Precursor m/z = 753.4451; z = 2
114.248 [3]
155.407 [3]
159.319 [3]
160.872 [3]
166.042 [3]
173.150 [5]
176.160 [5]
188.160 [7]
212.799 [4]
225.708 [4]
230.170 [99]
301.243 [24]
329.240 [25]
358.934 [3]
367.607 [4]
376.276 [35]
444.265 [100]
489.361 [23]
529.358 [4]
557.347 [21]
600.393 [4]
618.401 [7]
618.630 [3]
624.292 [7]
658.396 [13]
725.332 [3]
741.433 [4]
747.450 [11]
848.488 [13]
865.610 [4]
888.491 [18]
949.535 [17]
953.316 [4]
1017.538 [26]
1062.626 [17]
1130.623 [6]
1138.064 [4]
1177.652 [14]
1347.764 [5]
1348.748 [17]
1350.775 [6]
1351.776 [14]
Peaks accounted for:
mz,ion
376.276,y1+ +K(+229.16)
489.361,y2+ +I
618.401,y3+ +E
1062.626,y7+
1177.652,y8+ +D
329.240,b1+ +(+229.16)-V
444.265,b2+ +D
888.491,b6+
1017.538,b7+ +E
1130.623,b8+ +I
600.393,y3-H2O+
301.243,a1+
230.170,intact tag
Possible identities:
1. (+229.16)-VDELTTEIK(+229.16): 75%
2. (+229.16)-VDLETTEIK(+229.16): 20%
These differ by one swap of neighbours.

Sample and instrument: organism=Homo sapiens. Experimental condition: material: lysate mix of HEK293, K-562, HepG2 cells and placenta; method: kinobeads pull-down, TMT labelled. The sample was digested using trypsin.